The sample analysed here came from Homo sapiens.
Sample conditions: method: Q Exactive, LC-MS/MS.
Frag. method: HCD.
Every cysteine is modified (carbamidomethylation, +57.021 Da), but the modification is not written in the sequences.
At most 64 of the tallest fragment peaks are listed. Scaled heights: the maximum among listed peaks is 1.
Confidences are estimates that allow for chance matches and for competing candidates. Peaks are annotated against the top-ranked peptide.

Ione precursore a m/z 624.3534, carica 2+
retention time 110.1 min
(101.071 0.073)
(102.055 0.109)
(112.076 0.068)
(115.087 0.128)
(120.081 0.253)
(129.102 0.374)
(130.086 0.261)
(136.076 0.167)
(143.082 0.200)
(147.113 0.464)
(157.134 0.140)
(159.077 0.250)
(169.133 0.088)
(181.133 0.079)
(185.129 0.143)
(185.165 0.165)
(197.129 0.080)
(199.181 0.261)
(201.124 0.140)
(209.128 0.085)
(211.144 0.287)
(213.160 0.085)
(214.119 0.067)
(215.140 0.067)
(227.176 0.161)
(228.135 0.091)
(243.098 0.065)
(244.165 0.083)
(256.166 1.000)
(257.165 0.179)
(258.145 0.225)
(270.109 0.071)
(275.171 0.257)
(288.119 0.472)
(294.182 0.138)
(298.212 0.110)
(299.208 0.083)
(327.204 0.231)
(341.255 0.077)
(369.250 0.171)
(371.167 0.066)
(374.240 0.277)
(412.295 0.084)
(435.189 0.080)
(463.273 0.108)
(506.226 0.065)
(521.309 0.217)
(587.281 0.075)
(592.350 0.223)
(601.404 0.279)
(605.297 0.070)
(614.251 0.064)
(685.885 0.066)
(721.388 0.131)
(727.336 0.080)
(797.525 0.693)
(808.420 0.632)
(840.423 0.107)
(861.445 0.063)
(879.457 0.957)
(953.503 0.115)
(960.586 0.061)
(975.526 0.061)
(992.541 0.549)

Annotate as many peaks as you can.
y1 +K (147.113) | y2 +Q (275.171) | y3 +V (374.240) | y4 +F (521.309) | y5 +A (592.350) | y6 +E (721.388) | y7 +S (808.420) | y8 +A (879.457) | y9 +L (992.541) | b2 +AA (143.082) | b3 +I (256.166) | b4 +L (369.250) | y1-18 (129.102) | y1-17 (130.086) | y2-17 (258.145) | y8-18 (861.445) | a2 (115.087) | a4 (341.255) | int. AI-28 (157.134) | int. AS (159.077) | int. AI (185.129) | int. IL-28 (199.181) | int. IL (227.176) | int. VQ (228.135) | int. ASE-18 (270.109) | int. ASE (288.119) | int. AIL (298.212) | int. SEAF (435.189) | immonium Q (101.071) | immonium E (102.055) | immonium F (120.081)

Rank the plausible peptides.
AAILASEAFVQK [secure, 99%]

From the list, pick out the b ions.
b2, b3 and b4.

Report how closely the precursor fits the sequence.
Error in ppm: +0.1 (calculated m/z 624.3533).

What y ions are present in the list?
y1, y2, y3, y4, y5, y6, y7, y8 and y9.

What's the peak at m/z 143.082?
The peak at m/z 143.082 belongs to b2, i.e. the first 2 residues (AA), charge 1+.